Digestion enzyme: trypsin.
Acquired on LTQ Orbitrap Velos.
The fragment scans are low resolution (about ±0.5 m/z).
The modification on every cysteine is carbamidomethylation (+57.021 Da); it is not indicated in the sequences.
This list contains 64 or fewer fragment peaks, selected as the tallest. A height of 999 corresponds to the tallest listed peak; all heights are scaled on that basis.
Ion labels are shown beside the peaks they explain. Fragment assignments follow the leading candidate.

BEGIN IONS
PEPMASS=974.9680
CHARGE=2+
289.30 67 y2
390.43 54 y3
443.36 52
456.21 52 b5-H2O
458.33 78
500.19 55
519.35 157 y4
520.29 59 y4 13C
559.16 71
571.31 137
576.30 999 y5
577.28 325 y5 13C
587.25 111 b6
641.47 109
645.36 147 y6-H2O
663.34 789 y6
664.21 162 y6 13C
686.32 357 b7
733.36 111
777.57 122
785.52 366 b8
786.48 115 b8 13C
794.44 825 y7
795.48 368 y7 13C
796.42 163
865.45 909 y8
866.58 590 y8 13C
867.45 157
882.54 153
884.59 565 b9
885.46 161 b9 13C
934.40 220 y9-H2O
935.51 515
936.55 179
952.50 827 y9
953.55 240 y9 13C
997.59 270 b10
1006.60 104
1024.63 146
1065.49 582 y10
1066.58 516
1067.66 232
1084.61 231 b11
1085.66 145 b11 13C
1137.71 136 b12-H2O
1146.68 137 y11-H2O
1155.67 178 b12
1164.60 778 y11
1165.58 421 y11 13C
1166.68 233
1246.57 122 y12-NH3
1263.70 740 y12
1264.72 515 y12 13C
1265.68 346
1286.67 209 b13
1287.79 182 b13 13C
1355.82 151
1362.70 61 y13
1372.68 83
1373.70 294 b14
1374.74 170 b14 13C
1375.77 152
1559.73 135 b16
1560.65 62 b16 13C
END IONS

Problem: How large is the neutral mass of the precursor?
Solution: 1947.921 Da, calculated as (m/z − 1.00728) × 2.

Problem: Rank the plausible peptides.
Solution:
  DAGDDLVVVLSAMSGETNR (99%)

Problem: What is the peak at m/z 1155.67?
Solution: m/z 1155.67 is labelled b12, which refers to the first 12 residues (DAGDDLVVVLSA), charge 1+.

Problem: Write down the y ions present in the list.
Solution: y2, y3, y4, y5, y6, y7, y8, y9, y10, y11, y12 and y13.